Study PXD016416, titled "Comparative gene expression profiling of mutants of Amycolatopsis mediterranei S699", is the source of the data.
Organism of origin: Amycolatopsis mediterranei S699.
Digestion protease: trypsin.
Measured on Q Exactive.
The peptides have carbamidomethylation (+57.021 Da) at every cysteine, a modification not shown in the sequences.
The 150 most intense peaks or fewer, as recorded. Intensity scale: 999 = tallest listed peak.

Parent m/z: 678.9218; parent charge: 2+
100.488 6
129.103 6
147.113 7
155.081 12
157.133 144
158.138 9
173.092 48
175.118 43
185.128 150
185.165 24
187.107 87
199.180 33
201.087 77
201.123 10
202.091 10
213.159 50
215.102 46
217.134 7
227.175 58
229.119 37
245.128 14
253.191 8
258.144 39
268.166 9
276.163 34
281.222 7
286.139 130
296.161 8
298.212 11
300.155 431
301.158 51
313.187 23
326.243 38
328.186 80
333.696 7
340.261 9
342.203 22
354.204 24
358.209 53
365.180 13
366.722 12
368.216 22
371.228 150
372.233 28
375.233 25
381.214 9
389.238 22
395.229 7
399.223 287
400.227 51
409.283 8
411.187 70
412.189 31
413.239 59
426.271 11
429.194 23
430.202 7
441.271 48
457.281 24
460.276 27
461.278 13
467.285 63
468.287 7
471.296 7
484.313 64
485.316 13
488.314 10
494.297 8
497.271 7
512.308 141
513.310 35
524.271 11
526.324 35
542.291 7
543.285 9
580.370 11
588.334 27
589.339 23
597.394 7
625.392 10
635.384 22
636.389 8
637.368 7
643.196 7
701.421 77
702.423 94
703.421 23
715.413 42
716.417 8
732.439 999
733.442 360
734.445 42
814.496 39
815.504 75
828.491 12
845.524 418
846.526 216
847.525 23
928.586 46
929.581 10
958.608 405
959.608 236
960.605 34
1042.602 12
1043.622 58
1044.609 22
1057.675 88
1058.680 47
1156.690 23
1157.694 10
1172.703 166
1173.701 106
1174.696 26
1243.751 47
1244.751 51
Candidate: IADVLLPFLVTR
Certainty: good, 90%
Chemical formula: C65H109N15O16; Theoretical neutral mass: 1355.8177 Da; Intensity explained: 81%; Cleavages seen: 11 of 11; Protein match: Pup--protein ligase (pafA, A0A9R0NZE2); Taxon: Amycolatopsis mediterranei; Neutral mass: 1355.829 Da; Stretches of unproven order: none
Peak labels: a2 = 157.133, a2 isotope = 158.138, y1 = 175.118, b2 = 185.128, int. VL-CO = 185.165, int. DV-CO = 187.107, int. LL-CO = 199.180, int. VT = 201.123, int. VL = 213.159, int. DV = 215.102, int. PF-CO = 217.134, int. LL = 227.175, int. PF = 245.128, y2 = 276.163, int. ADV = 286.139, b3 = 300.155, b3 isotope = 301.158, int. VLL = 326.243, int. DVL = 328.186, y3-NH3 = 358.209, y6^2+ = 366.722, a4 = 371.228, a4 isotope = 372.233, y3 = 375.233, b4-H2O = 381.214, b4 = 399.223, b4 isotope = 400.227, int. DVLL = 441.271, int. PFLV = 457.281, int. FLVT = 461.278, y4-NH3 = 471.296, a5 = 484.313, a5 isotope = 485.316, y4 = 488.314, b5-H2O = 494.297, b5 = 512.308, b5 isotope = 513.310, a6 = 597.394, b6 = 625.392, y5 = 635.384, y5 isotope = 636.389, y6-NH3 = 715.413, y6-NH3 isotope = 716.417, y6 = 732.439, y6 isotope = 733.442, y6 2nd isotope = 734.445, y7-NH3 = 828.491, y7 = 845.524, y7 isotope = 846.526, y7 2nd isotope = 847.525, y8 = 958.608, y8 isotope = 959.608, y8 2nd isotope = 960.605, y9 = 1057.675, y9 isotope = 1058.680, y10 = 1172.703, y10 isotope = 1173.701, y10 2nd isotope = 1174.696, y11 = 1243.751, y11 isotope = 1244.751
Looks chimeric with: EALDLILQAIEK [z=2] - y1 = 147.113, b2 = 201.087, y3 = 389.238, b4 = 429.194, y4 = 460.276, y5 = 588.334, y6 = 701.421, y7 = 814.496